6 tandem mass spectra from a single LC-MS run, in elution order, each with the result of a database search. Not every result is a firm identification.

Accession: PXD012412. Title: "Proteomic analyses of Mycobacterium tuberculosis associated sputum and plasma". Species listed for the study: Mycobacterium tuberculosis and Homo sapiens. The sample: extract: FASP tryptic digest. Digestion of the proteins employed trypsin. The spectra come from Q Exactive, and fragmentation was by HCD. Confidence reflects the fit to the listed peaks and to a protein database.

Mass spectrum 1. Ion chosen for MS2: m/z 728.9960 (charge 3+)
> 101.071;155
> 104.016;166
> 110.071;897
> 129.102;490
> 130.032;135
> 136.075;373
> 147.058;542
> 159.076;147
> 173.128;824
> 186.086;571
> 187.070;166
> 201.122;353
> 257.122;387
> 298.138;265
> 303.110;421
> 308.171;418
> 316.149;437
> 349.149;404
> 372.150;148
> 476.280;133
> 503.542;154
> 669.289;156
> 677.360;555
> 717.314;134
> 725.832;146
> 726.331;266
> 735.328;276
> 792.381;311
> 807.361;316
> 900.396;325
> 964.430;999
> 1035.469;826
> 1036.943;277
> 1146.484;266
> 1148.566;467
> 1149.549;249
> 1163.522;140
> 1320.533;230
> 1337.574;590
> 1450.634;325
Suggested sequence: LSDAGQYLC(+71.04)QAGDDSNSNKK
How sure: 0.90
Alternatives: nothing close
Mods: propionamide on C9
Theoretical neutral mass: 2183.9753 Da
Intensity explained: 69%
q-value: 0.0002
Source protein: Polymeric immunoglobulin receptor (PIGR, P01833)
Measured neutral mass: 2183.966 Da
Order taken from the database: L1-S2, A4-Q6, G12-D13, S15-N16, S17-K20
Assignments:
imm. Q 101.07
y1-18 129.10
imm. Y 136.08
internal-DA-28 159.08
a2 173.13
internal-GQ 186.09
internal-DA 187.07
b2 201.12
internal-AGQ 257.12
b3-18 298.14
internal-C(+71.04)Q 303.11
b3 316.15
internal-GQY 349.15
internal-DAGQ 372.15
y4 476.28
y12^2 669.29
y6 677.36
b7-18 717.31
y13^2 725.83
b7 735.33
y7 792.38
y14^2 807.36
y9 964.43
y10 1035.47
y11 1163.52
y12-17 1320.53
y12 1337.57

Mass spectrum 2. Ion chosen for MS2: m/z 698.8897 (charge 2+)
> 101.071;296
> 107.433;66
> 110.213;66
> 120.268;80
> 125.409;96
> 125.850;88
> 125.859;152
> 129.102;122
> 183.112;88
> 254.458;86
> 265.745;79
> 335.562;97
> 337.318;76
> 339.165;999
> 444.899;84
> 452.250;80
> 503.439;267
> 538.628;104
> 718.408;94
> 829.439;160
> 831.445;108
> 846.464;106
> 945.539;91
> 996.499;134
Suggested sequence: PTVPGVATSTLPTR
How sure: 0.60
Alternatives: nothing close
Measured neutral mass: 1395.765 Da
Assignments:
b5 452.25
y8-17 829.44
y8 846.46
y9 945.54

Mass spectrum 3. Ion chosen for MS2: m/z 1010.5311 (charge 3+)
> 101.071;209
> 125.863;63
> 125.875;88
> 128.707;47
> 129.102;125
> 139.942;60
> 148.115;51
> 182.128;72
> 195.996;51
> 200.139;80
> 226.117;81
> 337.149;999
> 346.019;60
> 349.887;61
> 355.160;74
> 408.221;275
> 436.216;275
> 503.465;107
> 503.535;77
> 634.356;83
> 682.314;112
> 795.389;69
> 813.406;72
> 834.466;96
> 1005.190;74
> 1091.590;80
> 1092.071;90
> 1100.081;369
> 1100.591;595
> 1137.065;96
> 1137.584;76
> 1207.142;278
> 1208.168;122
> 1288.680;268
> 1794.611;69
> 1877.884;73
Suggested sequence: EPQVYTLPPSRDELTKNQVSLTC(+71.04)LVK
How sure: 0.35
Alternatives: nothing close
Measured neutral mass: 3028.571 Da
Assignments:
imm. Q 101.07
y1-18 129.10
internal-PQ 226.12
b3-18 337.15
b3 355.16
b4-18 436.22
y5 634.36
internal-PPSRDE 682.31
b14^2 813.41
y7 834.47
y19-17^2 1091.59
y19^2 1100.08
y19^2 13C 1100.59
y21^2 1207.14
y22^2 1288.68

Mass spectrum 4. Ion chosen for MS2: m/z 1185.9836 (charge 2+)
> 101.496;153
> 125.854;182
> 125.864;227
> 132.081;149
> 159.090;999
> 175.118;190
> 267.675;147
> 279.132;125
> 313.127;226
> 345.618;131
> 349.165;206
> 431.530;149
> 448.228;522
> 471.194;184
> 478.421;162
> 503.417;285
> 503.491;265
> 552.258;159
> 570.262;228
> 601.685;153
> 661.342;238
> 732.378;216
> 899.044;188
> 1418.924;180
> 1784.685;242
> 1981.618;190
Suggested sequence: GSWGTVCDDSWDTNDANVVC(+71.04)R
How sure: 0.40
Alternatives: nothing close
Measured neutral mass: 2369.953 Da
Assignments:
imm. W 159.09
y1 175.12
b3-18 313.13
y2 349.17
y3 448.23
b5-18 471.19
b6-18 570.26
y5 661.34
y6 732.38

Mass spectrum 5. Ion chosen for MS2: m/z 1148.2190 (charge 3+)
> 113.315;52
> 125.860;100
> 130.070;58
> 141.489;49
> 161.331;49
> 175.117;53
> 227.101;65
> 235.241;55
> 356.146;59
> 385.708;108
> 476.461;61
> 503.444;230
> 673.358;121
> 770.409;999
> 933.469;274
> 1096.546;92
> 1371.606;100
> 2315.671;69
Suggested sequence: WMKASFTNIIDTHFEVTGLVEDHRYEFR picked at isotope +1
How sure: 0.25
Alternatives: WMKASFTN(+0.98)IIDTHFEVTGLVEDHRYEFR (confidence 0.15)
Measured neutral mass: 3441.635 Da (M+1 peak)
Assignments, assuming the first:
y1 175.12
y5^2 385.71
y5 770.41
b19^2 1096.55

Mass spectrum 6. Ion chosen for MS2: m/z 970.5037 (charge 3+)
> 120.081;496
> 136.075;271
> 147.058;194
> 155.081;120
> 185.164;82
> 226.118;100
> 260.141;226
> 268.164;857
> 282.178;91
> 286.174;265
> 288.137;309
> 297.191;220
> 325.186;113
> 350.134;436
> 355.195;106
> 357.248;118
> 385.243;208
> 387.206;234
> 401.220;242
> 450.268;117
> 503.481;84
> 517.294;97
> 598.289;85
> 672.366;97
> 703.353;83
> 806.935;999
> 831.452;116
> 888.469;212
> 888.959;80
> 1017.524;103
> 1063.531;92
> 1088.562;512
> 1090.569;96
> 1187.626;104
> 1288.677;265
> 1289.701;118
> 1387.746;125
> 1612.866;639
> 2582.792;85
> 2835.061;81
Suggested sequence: ATLVC(+71.04)LISDFYPGAVTVAWKADSSPVK
How sure: 0.70
Alternatives: nothing close
Measured neutral mass: 2908.489 Da
Assignments:
imm. F 120.08
imm. Y 136.08
b2-18 155.08
internal-PGA 226.12
internal-C(+71.04)L-28 260.14
b3-18 268.16
b3 286.17
internal-C(+71.04)L 288.14
internal-PGAV 325.19
internal-SDF 350.13
a4 357.25
b4 385.24
internal-LVC(+71.04) 387.21
internal-C(+71.04)LI 401.22
y5 517.29
b6 672.37
y7 703.35
y16^2 806.94
y8 831.45
y17^2 888.47
y9 1017.52
y10 1088.56
y11 1187.63
y12 1288.68
y13 1387.75
y16 1612.87